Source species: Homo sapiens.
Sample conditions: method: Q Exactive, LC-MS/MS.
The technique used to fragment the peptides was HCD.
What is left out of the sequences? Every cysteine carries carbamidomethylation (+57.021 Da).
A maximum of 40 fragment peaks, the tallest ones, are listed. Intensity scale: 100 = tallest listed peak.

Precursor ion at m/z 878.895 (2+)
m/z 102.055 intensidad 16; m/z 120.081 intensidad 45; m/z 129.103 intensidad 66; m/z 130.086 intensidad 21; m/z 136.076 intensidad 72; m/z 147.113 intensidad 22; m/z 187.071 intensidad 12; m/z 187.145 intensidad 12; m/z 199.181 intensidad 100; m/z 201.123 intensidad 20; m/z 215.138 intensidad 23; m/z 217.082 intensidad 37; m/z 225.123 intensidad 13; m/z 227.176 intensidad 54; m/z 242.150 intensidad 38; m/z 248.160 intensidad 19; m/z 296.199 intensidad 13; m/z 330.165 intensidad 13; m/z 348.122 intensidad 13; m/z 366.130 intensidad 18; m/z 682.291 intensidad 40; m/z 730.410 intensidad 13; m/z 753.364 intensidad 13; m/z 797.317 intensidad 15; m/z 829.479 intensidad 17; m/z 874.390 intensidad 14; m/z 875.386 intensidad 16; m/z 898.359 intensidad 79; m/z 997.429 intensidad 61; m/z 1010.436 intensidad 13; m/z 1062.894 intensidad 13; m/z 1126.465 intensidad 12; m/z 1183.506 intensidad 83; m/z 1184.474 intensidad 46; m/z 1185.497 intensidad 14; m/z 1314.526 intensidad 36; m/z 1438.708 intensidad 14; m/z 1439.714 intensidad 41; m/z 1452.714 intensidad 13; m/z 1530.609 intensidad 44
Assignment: ILSEMGEVTDGMMDTK [0.99]
Mods: none
Molecular formula: C71H121N17O28S3
Share of listed intensity explained: 63%
Bonds covered: 10 of 15
Protein: PAT complex subunit CCDC47 (CCDC47, Q96A33)
Organism: Homo sapiens
Neutral mass: 1755.775 Da
Residues the ladder does not order: S3-E4, G11-D14
Fragment annotation: Imm-E at 102.055; y1-H2O at 129.103; y1-NH3 at 130.086; y1 at 147.113; GE internal at 187.071; a2 at 199.181; LS internal at 201.123; SE internal at 217.082; b2 at 227.176; y2 at 248.160; b3-H2O at 296.199; LSE internal at 330.165; SEM internal at 348.122; y6 at 682.291; y7 at 797.317; y8 at 898.359; y9 at 997.429; y10 at 1126.465; y11 at 1183.506; y12 at 1314.526; y14 at 1530.609